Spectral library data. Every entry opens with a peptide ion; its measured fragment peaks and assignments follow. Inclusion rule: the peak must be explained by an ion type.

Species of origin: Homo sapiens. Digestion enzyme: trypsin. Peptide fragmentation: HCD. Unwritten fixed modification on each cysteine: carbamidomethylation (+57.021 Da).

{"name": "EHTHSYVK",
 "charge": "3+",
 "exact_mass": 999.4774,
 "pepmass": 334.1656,
 "mzs": [102.055,110.071,129.102,130.086,136.075,147.112,228.169,239.113,244.105,246.180,249.097,253.110,267.108,287.621,291.152,317.170,326.144,328.162,350.144,358.688,367.695,369.152,409.244,427.215,487.202,496.276,574.235,737.294],
 "intensities": [0.15,0.65,1.00,0.70,0.72,0.80,0.04,0.26,0.32,0.32,0.38,0.08,0.13,0.17,0.13,0.15,0.03,0.51,0.18,0.08,0.16,0.11,0.10,0.06,0.18,0.24,0.24,0.07],
 "ion": ["a1","Imm-H","y1-H2O","y1-NH3","Imm-Y","y1","y2-H2O","a2","b4-H2O++","y2","b2-H2O","b4++","b2","b5-H2O++","y7+++","y5++","internal THS","parent-H2O+++","b3-H2O","y6-H2O++","y6++","b6-H2O++","y3","y7-H2O++","b4-H2O","y4","b5-H2O","b6-H2O"]}
Estimated probability: 0.99

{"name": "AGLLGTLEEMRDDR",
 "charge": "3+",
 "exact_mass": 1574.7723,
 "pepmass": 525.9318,
 "mzs": [101.071,102.055,112.087,129.066,143.118,158.092,159.076,171.112,175.119,187.144,197.128,199.180,214.155,215.139,227.175,242.149,243.134,254.149,272.160,273.119,284.196,290.145,327.238,346.660,355.233,405.172,411.181,475.703,532.245,573.765,582.768,602.274,611.279,658.815,667.821,675.286,715.359,724.363,743.869,752.873,804.330],
 "intensities": [0.02,0.01,0.03,0.05,0.07,0.02,0.01,0.04,0.31,0.03,0.10,0.10,0.03,0.03,0.03,0.41,0.03,0.04,0.02,0.02,0.02,0.55,0.06,0.06,0.02,0.02,0.05,0.03,0.06,0.01,0.12,0.10,1.00,0.07,0.56,0.02,0.01,0.05,0.01,0.08,0.02],
 "ion": ["a2","Imm-E","Imm-R-NH3","b2","internal GL-CO","y1-NH3","internal GT","internal GL","y1","internal TL-CO","internal TL-H2O","internal LL-CO","a3","internal TL","internal LL","b3","internal LE","internal LGT-H2O","internal LGT","y2-NH3","internal GLL","y2","a4","y5++","b4","y3","y6++","y7++","y8++","y9-H2O++","y9++","y10-H2O++","y10++","y11-H2O++","y11++","y5-NH3","y12-H2O++","y12++","y13-H2O++","y13++","y6-NH3"]}
Estimated probability: 0.99